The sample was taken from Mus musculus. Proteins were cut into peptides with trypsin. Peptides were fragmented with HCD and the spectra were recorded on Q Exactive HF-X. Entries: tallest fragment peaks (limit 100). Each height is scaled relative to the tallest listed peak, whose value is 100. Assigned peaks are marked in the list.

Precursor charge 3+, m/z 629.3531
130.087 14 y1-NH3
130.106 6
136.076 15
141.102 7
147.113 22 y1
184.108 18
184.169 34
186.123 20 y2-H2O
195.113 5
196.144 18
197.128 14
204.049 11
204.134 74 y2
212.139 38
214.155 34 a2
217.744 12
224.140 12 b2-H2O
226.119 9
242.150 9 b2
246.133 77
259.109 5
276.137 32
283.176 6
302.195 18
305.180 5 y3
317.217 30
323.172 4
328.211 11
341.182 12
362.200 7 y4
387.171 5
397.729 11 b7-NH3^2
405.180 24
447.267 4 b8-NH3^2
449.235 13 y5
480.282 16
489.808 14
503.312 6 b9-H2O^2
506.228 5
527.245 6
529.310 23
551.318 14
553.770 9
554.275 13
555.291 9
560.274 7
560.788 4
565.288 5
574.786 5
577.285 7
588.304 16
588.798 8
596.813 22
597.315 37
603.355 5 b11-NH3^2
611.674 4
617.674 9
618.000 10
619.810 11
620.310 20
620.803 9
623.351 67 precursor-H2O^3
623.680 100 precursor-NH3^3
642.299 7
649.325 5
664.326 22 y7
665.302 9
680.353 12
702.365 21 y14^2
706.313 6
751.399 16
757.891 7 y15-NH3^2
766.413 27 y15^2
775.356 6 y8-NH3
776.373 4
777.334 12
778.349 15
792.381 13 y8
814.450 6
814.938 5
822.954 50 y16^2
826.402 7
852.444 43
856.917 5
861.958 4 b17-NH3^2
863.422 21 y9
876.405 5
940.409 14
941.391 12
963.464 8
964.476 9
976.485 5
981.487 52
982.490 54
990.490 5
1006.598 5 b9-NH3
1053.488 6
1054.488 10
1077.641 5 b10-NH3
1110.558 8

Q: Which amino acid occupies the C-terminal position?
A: Lysine (K).

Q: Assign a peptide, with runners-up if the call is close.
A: QIIKGRDVIAQSQSGTGK (99%)

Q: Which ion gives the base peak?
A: The peak at m/z 623.680 is the ion precursor-NH3^3, which here means the whole peptide after loss of ammonia.

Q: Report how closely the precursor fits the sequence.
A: From the calculated m/z, 629.3533, an error of -0.3 ppm follows.

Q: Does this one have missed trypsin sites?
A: 2 missed: after K4 and R6.